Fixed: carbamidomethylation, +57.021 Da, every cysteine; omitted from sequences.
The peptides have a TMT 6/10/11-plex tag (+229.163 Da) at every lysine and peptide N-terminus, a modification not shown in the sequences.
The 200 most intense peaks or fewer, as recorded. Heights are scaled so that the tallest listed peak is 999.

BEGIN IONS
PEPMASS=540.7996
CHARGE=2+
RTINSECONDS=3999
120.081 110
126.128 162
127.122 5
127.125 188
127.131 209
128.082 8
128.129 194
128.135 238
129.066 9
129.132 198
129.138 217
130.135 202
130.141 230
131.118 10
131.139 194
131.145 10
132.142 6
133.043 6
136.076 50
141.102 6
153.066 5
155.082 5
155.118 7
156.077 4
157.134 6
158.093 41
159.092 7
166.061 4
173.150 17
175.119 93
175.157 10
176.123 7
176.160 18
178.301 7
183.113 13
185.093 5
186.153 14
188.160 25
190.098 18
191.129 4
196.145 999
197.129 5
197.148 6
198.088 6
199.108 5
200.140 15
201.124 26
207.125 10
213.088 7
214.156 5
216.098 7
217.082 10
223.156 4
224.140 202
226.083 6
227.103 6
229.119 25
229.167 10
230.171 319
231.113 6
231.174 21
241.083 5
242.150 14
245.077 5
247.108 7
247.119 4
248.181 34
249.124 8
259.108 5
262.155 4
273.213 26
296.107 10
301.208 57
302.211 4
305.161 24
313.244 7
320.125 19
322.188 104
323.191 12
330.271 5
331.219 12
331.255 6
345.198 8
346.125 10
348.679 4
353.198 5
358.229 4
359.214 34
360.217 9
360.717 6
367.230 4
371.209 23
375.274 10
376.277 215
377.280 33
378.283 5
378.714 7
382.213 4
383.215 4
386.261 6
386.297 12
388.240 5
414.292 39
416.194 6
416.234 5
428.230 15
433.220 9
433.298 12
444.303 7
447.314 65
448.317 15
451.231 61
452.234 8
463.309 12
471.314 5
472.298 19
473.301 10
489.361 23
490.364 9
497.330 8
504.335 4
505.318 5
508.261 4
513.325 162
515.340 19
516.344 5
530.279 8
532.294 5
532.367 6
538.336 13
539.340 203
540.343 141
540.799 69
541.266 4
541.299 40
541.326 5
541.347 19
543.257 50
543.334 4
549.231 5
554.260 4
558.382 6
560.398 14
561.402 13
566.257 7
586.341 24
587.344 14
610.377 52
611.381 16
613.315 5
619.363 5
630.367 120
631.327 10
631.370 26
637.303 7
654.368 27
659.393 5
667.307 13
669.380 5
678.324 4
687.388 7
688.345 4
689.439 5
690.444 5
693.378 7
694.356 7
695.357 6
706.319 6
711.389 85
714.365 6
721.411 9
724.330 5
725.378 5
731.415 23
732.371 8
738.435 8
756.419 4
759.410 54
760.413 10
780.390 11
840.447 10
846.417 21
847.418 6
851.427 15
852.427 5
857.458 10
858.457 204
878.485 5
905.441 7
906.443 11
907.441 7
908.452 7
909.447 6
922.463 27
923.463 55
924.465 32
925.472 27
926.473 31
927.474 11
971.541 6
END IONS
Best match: ALTDEFR
Reliability: 99%
Modified residues: only the fixed ones; Chemical formula: C45[13C]4H78N11[15N]O15; Theoretical neutral mass: 1079.5814 Da; Error: +3.0 ppm; Bond coverage: 6 of 6; Protein match: Acyl-CoA (8-3)-desaturase (Fads1, Q920L1); Taxon: Mus musculus; Observed mass: 1079.585 Da; Order not fixed by the main ion series: none
Explained peaks: {"175.119": "y1+ +R", "322.188": "y2+ +F", "451.231": "y3+ +E", "566.257": "y4+ +D", "667.307": "y5+ +T", "780.390": "y6+ +L", "301.208": "b1+ +A", "414.292": "b2+ +L", "515.340": "b3+ +T", "630.367": "b4+ +D", "759.410": "b5+ +E", "158.093": "y1-NH3+", "305.161": "y2-NH3+", "433.220": "y3-H2O+", "549.231": "y4-NH3+", "497.330": "b3-H2O+", "273.213": "a1+", "386.297": "a2+", "731.415": "a5+", "540.799": "precursor++", "346.125": "TDE internal", "120.081": "imm(F)", "230.171": "cleaved tag", "126.128": "tag reporter", "127.122": "tag reporter", "127.125": "tag reporter", "127.131": "tag reporter", "128.129": "tag reporter", "128.135": "tag reporter", "129.132": "tag reporter", "129.138": "tag reporter", "130.135": "tag reporter", "130.141": "tag reporter", "131.139": "tag reporter", "131.145": "tag reporter", "132.142": "tag reporter M+1", "176.123": "y1+ M+1", "231.174": "cleaved tag M+1", "302.211": "b1+ M+1", "323.191": "y2+ M+1", "452.234": "y3+ M+1", "516.344": "b3+ M+1", "541.299": "precursor++ M+1", "631.370": "b4+ M+1", "760.413": "b5+ M+1"}

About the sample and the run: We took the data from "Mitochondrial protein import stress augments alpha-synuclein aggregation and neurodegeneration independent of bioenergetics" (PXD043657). The sample originates from Mus musculus. Sample details: material: spinal cord, Triton X-100 insoluble fraction; extract: 0.5% Triton X-100 insoluble fraction. The peptides result from digestion with trypsin. Acquisition instrument: Orbitrap Fusion Lumos.